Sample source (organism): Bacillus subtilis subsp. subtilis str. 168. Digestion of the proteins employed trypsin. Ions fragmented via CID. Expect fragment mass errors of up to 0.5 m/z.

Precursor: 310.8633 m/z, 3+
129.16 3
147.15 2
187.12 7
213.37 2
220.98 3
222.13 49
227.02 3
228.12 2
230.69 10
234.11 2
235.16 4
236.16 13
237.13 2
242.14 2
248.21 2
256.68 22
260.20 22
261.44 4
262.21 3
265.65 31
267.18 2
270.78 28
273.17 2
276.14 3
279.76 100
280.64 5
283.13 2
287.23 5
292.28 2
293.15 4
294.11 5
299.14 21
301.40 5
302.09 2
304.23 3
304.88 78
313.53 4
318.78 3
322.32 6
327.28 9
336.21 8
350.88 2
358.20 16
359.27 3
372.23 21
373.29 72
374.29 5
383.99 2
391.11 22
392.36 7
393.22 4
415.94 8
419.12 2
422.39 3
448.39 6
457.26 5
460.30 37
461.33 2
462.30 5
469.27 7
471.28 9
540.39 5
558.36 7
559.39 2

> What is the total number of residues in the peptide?
The peptide is 8 residues long.

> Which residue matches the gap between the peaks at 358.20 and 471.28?
The interval measures 113.08 and matches leucine or isoleucine (L/I), residue mass 113.08.

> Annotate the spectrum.
147.15: y1; 260.20: y2; 373.29: y3; 460.30: y4; 230.69: y4++; 287.23: y5++; 358.20: b3; 471.28: b4; 236.16: b4++; 558.36: b5; 279.76: b5++; 336.21: b6++; 270.78: b5-H2O++; 327.28: b6-H2O++; 304.88: parent-H2O+++; 359.27: b3 M+1; 374.29: y3 M+1; 461.33: y4 M+1; 559.39: b5 M+1

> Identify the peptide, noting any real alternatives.
1. SRNLSIIK - 0.99

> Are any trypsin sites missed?
The missed-cleavage count is 1, with no cut after R2.

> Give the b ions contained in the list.
b3, b4, b5 and b6.

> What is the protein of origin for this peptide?
Small ribosomal subunit protein uS4 (rpsD, P21466), residues 145 to 152.

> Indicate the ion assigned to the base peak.
m/z 279.76 represents b5++, namely the first 5 residues (SRNLS), charge 2+.